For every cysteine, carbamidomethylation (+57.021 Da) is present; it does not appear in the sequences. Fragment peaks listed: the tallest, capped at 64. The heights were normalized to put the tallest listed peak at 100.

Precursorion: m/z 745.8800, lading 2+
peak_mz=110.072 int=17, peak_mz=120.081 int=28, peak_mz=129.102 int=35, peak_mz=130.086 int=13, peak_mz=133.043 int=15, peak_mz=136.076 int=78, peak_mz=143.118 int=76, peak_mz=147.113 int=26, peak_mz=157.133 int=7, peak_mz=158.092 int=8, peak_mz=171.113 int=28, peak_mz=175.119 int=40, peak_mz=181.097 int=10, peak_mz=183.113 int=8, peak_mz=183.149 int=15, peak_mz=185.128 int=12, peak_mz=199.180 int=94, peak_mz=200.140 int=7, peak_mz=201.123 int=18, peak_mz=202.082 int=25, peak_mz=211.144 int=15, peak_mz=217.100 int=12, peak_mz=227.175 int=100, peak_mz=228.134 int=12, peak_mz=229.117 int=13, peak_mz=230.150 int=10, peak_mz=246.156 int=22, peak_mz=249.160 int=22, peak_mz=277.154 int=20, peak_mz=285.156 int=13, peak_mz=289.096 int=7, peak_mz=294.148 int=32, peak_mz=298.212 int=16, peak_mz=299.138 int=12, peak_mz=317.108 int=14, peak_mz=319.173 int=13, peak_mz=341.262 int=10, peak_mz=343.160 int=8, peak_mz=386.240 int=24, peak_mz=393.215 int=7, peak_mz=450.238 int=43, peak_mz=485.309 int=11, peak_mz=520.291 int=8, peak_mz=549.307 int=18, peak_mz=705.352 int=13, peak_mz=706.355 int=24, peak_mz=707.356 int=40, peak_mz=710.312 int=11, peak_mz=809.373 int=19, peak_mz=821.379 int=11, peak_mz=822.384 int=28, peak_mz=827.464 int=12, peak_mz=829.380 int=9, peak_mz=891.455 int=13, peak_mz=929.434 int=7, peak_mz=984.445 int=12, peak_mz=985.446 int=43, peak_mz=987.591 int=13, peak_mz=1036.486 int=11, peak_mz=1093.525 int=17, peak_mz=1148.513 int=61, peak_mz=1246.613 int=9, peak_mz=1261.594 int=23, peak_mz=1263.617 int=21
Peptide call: GINSDIDNLVGVM[Oxidation]K [0.99]
PTMs: oxidation on M13; Theoretical neutral mass: 1489.7446 Da; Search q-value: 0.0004; Order not shown by the fragments: G1-I2, S4-I6, D7-L9
Annotation:
m/z 129.102: y1-H2O
m/z 130.086: y1-NH3
m/z 143.118: a2
m/z 147.113: y1
m/z 171.113: b2
m/z 230.150: y2-CH4SO
m/z 285.156: b3
m/z 294.148: y2
m/z 386.240: y4-CH4SO
m/z 393.215: y3
m/z 450.238: y4
m/z 485.309: y5-CH4SO
m/z 549.307: y5
m/z 827.464: y8-CH4SO
m/z 891.455: y8

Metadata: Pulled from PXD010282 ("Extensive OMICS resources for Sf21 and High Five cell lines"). The study covers Spodoptera frugiperda and Trichoplusia ni. Sample details: strain: Sf21; material: cells; extract: tryptic peptides, high pH reversed-phase prefractionated; method: MaxQuant Andromeda peak list, HCD FTMS. Enzyme used for proteolysis: trypsin. Fragment m/z values are singly charged equivalents where a charge could be assigned, and as recorded otherwise.